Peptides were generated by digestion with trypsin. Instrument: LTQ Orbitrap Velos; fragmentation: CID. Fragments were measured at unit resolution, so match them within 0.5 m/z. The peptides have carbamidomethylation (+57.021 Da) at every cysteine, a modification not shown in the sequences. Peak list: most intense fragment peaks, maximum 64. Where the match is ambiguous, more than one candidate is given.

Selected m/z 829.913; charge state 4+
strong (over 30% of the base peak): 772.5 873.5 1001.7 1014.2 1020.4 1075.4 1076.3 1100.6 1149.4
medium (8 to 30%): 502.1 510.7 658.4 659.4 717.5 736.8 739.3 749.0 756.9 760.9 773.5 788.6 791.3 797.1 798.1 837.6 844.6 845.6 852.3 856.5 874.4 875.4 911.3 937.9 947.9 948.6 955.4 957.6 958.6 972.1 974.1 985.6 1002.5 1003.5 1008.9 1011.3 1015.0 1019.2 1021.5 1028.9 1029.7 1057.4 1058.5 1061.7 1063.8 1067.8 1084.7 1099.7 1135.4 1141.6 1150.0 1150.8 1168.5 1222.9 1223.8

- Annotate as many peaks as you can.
  y6 = 658.4, b12^2+ = 749.0, y7 = 772.5, y7 M+1 = 773.5, y8-17 = 856.5, y8 = 873.5, y8 M+1 = 874.4, y16^2+ = 911.3, y26^3+ = 1014.2, b17^2+ = 1019.2, y9 = 1020.4, y9 M+1 = 1021.5, b18^2+ = 1075.4, b9-18 = 1099.7, y19^2+ = 1100.6, b19^2+ = 1149.4, b20^2+ = 1222.9

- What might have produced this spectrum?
  - IYSLWEHSTKNHLQLEGLFFTNGEHTSK [0.99]

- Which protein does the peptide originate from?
  Apolipoprotein B-100 (APOB, P04114), residues 3559 to 3586.

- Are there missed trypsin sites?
  1 in total, after K10.

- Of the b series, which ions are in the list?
  b12, b17, b18, b19 and b20.